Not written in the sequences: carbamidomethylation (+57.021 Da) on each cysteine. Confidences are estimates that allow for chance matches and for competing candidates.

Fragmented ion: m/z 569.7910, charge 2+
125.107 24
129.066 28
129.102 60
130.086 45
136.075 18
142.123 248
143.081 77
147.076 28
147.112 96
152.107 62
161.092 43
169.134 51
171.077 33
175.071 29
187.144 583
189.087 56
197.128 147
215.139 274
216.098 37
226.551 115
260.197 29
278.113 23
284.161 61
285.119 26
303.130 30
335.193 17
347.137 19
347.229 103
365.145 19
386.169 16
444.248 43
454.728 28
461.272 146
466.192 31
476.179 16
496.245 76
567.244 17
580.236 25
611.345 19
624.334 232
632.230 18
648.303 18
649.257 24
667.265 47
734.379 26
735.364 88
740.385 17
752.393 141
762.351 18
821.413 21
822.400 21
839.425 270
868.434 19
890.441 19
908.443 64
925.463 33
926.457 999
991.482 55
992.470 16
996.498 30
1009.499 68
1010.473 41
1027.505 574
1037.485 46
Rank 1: AAAGGAEYISTK
Chance of being right: 0.90
Formula: C49H79N13O18; Explained intensity: 9%; Bonds covered: 7 of 11; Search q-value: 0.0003
Assignments: y1 = 147.11 | y3 = 335.19 | y5 = 611.35 | y6 = 740.39 | y8 = 868.43 | y9 = 925.46 | y10 = 996.50 | b2 = 143.08 | b11 = 992.47 | y1-H2O = 129.10 | y1-NH3 = 130.09 | y9-NH3 = 908.44 | y9-NH3++ = 454.73 | immonium Y = 136.08

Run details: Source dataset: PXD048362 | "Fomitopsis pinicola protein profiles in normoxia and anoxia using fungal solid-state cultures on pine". The sample was taken from Fomitopsis pinicola. Proteins were subjected to digestion with trypsin. Note that the instrument was Orbitrap Exploris 480.